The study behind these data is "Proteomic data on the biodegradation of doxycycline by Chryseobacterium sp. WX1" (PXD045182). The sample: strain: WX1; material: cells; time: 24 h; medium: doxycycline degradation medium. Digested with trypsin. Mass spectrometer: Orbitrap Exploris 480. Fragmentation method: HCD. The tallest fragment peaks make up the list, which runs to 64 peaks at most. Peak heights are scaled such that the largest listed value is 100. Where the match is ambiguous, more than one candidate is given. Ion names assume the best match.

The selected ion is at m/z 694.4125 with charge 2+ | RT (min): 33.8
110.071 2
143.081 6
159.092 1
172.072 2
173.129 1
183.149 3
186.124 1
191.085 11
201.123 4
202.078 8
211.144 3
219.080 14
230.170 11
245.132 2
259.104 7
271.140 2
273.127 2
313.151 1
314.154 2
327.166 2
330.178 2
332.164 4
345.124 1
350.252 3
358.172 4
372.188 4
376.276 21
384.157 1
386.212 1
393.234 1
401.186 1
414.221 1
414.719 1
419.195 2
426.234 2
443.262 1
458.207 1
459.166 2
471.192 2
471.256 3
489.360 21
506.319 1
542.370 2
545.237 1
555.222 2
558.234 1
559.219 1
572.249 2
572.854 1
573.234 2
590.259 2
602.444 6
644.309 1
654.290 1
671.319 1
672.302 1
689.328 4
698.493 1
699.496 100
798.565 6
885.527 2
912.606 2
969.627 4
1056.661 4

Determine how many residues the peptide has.
11 residues in total.

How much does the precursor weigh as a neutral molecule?
1386.810 Da, which is the difference m/z − 1.00728 multiplied by 2.

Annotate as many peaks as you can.
y1 +K[TMT6plex] at 376.28; y2 +L at 489.36; y3 +I at 602.44; y4 +P at 699.50; y5 +V at 798.57; y6 +N at 912.61; y7 +G at 969.63; y8 +S at 1056.66; b2 +SM at 219.08; b3 +L at 332.16; b4 +S at 419.20; b6 +GN at 590.26; b7 +V at 689.33; b3-H2O at 314.15; b4-H2O at 401.19; b5-H2O at 458.21; b6-H2O at 572.25; b6-NH3 at 573.23; b7-H2O at 671.32; b7-NH3 at 672.30; a2 at 191.09; internal GN at 172.07; internal LS-CO at 173.13; internal PI-CO at 183.15; internal LS at 201.12; internal PI at 211.14; internal ML at 245.13; internal SGN at 259.10; internal GNV at 271.14; internal SGNV at 358.17; internal LSGN at 372.19; cleaved tag at 230.17

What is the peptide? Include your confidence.
SMLSGNVPILK[TMT6plex] (high)

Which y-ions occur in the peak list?
y1, y2, y3, y4, y5, y6, y7 and y8.

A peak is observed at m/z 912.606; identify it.
m/z 912.606 is identified as y6, representing the last 6 residues (NVPILK), charge 1+.

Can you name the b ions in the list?
b2, b3, b4, b6 and b7.